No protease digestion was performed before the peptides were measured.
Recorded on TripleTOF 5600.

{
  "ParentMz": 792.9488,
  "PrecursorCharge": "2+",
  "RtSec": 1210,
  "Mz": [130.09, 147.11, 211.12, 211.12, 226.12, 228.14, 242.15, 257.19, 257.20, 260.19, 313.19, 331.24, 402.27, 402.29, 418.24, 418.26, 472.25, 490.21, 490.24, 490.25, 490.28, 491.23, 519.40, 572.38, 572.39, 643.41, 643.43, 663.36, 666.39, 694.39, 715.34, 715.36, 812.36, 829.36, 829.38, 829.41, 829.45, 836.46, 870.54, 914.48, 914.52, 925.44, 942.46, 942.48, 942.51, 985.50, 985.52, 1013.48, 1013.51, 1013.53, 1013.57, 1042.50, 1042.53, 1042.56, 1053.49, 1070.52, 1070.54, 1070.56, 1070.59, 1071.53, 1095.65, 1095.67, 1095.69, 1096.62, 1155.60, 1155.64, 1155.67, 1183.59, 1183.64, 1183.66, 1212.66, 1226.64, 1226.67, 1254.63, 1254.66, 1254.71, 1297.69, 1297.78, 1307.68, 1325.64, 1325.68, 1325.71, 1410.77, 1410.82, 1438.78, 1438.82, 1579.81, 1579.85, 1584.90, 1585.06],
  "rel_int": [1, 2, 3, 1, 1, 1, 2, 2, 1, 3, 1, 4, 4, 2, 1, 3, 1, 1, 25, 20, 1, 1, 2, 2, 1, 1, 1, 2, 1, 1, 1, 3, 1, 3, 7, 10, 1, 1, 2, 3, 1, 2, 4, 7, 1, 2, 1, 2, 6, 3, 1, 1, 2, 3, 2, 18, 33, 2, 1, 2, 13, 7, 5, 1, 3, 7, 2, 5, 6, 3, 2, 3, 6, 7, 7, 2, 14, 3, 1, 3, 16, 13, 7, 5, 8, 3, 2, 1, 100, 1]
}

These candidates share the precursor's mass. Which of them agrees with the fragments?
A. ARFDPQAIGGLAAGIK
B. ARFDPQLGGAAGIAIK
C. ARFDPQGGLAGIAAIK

Option C.

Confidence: 99%
Peak assignments:
b11 1070.54
b4 490.24
b14 1325.68
a14 1297.69
y12 1095.65
b15 1438.78
b13 1254.66
b9 942.48
b8 829.38
b12 1183.64
b10 1013.51
y4 402.27
y3 331.24
y2 260.19
b2-NH3 211.12
a9 914.48
b6 715.36
b14++ 663.36
a11 1042.53
y1 147.11
y6 572.38
b11-NH3 1053.49
b9-NH3 925.44
y10 870.54
b8-NH3 812.36
b14-H2O 1307.68
y1-NH3 130.09
a10 985.52
b2 228.14
y7 643.41